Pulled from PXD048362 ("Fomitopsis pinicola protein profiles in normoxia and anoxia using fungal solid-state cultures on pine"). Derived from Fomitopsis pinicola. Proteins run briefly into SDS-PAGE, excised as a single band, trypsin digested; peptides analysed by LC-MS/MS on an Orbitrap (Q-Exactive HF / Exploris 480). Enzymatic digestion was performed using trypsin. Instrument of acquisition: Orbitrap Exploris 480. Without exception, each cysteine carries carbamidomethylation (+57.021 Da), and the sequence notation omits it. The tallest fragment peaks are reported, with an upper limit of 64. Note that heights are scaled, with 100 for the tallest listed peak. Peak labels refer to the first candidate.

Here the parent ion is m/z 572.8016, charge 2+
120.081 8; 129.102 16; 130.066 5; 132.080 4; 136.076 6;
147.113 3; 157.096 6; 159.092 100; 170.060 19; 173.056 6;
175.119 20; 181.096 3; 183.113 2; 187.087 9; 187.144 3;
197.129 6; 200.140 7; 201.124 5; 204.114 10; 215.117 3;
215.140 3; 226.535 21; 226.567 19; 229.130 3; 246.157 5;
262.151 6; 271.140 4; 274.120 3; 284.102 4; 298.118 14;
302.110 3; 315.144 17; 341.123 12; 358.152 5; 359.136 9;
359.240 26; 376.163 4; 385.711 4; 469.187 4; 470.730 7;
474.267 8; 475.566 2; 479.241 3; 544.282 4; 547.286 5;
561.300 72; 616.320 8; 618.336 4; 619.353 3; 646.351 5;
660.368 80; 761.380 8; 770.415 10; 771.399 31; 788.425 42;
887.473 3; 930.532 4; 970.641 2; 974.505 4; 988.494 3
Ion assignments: y1 175.12, y2 262.15, y5 547.29, y6 646.35, y7 761.38, y9 988.49, y10^2 544.28, b2 157.10, b3 271.14, a2 129.10
Assignment: GVNIDVGLDSR - fairly high
Mods: none | Chemical formula: C47H81N15O18 | Calculated monoisotopic mass: 1143.5884 Da | Matched intensity: 11% | Backbone bonds with an ion: 8 of 10 | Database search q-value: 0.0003
Probably mixed in: GDWQVSDIAR [z=2] - b2 173.06, y2 246.16, b3 359.14, y3 359.24, y4 474.27, y5 561.30, y6 660.37, y7 788.43, y8 974.51